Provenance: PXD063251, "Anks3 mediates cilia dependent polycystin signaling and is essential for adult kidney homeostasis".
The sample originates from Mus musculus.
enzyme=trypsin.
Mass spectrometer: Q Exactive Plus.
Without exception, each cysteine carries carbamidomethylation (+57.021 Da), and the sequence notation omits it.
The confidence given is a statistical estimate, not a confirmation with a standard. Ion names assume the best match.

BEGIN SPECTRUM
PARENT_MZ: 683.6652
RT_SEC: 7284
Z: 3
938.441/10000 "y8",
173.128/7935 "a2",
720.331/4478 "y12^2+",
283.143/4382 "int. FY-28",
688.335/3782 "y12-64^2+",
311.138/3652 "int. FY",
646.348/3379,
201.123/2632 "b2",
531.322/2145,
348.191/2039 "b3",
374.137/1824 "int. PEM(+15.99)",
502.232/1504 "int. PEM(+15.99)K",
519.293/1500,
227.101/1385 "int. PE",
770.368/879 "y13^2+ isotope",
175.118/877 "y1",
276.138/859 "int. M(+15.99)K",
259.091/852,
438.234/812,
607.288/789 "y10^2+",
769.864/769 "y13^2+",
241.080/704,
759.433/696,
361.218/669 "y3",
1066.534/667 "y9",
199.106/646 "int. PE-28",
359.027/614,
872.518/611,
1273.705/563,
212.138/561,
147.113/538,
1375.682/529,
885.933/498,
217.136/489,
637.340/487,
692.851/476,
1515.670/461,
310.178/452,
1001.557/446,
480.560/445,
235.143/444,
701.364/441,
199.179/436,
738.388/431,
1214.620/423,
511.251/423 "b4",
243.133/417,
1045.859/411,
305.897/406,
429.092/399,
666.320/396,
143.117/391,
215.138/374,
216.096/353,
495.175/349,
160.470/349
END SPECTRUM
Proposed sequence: SIFYVPEM(+15.99)KPSMFDVSR
Confidence: 99%
Precursor error: -0.5 ppm | Cleavages seen: 9 of 16 | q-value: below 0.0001 | Observed mass: 2047.974 Da | Stretches of unproven order: S1-I2, P6-E7, P10-D14, V15-S16